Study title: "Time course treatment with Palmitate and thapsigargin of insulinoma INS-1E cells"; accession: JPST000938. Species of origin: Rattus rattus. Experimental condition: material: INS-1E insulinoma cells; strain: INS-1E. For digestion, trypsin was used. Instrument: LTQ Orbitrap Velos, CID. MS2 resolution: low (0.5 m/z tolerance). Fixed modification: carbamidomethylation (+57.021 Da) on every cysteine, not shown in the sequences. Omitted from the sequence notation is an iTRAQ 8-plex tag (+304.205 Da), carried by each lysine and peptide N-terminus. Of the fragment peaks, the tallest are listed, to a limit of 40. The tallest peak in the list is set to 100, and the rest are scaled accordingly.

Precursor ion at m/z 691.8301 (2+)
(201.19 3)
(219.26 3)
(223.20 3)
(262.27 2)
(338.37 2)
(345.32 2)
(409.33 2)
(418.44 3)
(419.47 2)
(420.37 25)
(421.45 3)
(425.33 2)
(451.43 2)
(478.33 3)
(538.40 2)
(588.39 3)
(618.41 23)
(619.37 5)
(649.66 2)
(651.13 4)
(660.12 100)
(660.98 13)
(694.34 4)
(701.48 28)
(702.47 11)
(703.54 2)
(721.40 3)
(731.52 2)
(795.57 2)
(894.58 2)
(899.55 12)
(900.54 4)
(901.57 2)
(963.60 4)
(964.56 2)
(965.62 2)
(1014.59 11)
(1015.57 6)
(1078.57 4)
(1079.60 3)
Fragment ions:
* 338.37 = y2
* 420.37 = b1
* 421.45 = b1 isotope
* 425.33 = y3
* 588.39 = y4
* 701.48 = y5
* 702.47 = y5 isotope
* 795.57 = b4
* 963.60 = y7
* 964.56 = y7 isotope
Best match: DM[+15.9949]DLYSYR
Confidence: 99%
Alternatives: nothing close
Elemental formula: C53[13C]7H91N14[15N]O20S
Calculated monoisotopic mass: 1381.6491 Da
Backbone bonds with an ion: 5 of 7
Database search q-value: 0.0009
Neutral mass: 1381.646 Da
Order taken from the database: M2-D3, Y7-R8